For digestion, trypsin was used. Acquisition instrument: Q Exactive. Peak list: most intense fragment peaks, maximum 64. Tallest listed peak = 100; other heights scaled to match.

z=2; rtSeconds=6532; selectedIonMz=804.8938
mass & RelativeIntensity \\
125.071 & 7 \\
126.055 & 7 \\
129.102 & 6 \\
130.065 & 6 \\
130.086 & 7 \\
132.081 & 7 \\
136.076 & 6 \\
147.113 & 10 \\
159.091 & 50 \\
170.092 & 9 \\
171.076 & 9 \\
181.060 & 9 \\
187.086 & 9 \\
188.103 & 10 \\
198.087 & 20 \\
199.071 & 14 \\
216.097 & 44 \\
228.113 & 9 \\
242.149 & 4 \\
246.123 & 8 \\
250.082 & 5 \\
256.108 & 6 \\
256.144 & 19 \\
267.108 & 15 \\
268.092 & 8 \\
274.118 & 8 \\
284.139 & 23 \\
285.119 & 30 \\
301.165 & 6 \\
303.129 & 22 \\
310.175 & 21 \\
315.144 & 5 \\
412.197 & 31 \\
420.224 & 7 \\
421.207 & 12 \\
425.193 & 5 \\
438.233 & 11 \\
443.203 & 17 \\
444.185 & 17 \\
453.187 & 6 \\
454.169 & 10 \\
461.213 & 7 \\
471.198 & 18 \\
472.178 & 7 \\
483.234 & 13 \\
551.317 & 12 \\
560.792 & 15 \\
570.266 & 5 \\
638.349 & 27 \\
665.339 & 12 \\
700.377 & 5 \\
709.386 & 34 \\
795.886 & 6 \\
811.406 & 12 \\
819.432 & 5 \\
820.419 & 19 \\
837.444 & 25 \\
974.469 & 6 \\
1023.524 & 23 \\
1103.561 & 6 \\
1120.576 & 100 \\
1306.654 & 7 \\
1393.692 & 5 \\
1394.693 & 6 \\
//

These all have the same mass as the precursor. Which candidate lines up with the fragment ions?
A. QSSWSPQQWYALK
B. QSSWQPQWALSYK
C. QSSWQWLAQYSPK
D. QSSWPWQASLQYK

It's D: QSSWPWQASLQYK.

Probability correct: 99%
Ions assigned: 129.102 y1-H2O+ | 130.086 y1-NH3+ | 136.076 immonium Y | 147.113 y1+ | 159.091 immonium W | 188.103 a2+ | 198.087 b2-H2O+ | 199.071 b2-NH3+ | 216.097 b2+ | 242.149 int LQ | 246.123 int SW-CO | 256.108 int SW-H2O | 256.144 int WP-CO | 274.118 int SW | 284.139 int WP | 285.119 b3-H2O+ | 303.129 b3+ | 310.175 y2+ | 315.144 int WQ | 412.197 int PWQ | 420.224 y3-H2O+ | 421.207 y3-NH3+ | 438.233 y3+ | 471.198 b4-H2O+ | 472.178 b4-NH3+ | 483.234 int PWQA | 551.317 y4+ | 560.792 y9++ | 570.266 int PWQAS | 638.349 y5+ | 709.386 y6+ | 795.886 precursor-H2O++ | 819.432 y7-H2O+ | 820.419 y7-NH3+ | 837.444 y7+ | 1023.524 y8+ | 1120.576 y9+ | 1306.654 y10+ | 1393.692 y11+ | 1394.693 y11+ isotope